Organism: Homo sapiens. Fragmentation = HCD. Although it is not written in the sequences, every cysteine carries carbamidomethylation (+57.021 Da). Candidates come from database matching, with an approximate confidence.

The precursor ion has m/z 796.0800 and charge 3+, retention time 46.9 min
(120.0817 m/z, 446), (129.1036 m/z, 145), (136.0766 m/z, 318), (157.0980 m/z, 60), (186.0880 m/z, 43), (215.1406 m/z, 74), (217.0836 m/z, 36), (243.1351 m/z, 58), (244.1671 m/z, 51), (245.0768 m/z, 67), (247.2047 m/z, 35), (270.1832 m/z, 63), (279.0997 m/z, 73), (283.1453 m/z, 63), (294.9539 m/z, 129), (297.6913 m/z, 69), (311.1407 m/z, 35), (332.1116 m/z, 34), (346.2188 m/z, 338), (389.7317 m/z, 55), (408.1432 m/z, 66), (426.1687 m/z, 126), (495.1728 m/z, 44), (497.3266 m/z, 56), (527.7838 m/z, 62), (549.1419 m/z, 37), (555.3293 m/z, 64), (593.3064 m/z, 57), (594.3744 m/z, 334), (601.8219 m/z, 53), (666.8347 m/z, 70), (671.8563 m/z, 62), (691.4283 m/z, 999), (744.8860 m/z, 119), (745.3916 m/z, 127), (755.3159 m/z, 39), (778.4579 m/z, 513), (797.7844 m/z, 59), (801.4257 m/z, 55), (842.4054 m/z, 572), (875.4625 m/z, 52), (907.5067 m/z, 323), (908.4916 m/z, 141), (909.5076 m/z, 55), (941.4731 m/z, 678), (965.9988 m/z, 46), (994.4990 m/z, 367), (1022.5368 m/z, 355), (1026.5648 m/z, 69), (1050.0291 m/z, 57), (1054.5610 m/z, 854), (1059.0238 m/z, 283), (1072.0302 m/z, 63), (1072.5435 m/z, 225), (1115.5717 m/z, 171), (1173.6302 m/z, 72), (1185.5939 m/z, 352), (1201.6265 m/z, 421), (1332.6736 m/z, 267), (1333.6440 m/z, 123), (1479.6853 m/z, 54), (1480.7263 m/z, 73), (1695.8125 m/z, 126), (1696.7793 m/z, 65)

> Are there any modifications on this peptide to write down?
Negative.

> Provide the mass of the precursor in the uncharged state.
The expression (m/z − 1.00728) × 3 evaluates to 2385.218 Da.

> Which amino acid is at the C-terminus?
K = lysine.

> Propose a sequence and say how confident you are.
RGVLEGDDVLFYDESPPPRPK 99%

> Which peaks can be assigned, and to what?
immonium F 120.0817; y1-H2O 129.1036; immonium Y 136.0766; int(GV) 157.0980; int(LE-CO) 215.1406; int(ES) 217.0836; int(LE) 243.1351; y2 244.1671; int(DE) 245.0768; int(GVL) 270.1832; int(YD) 279.0997; int(FY-CO) 283.1453; y5^2+ 297.6913; int(FY) 311.1407; int(DES) 332.1116; y6^2+ 346.2188; y7^2+ 389.7317; int(YDE) 408.1432; int(FYD) 426.1687; int(YDES) 495.1728; y4 497.3266; b10^2+ 527.7838; b5 555.3293; y10^2+ 593.3064; y5 594.3744; y11^2+ 666.8347; y6 691.4283; y7 778.4579; b8 842.4054; y8 907.5067; b9 941.4731; y9 1022.5368; a10 1026.5648; b10 1054.5610; b19^2+ 1072.0302; y20^2+ 1115.5717; a11 1173.6302; y10 1185.5939; b11 1201.6265; y11 1332.6736; b15 1695.8125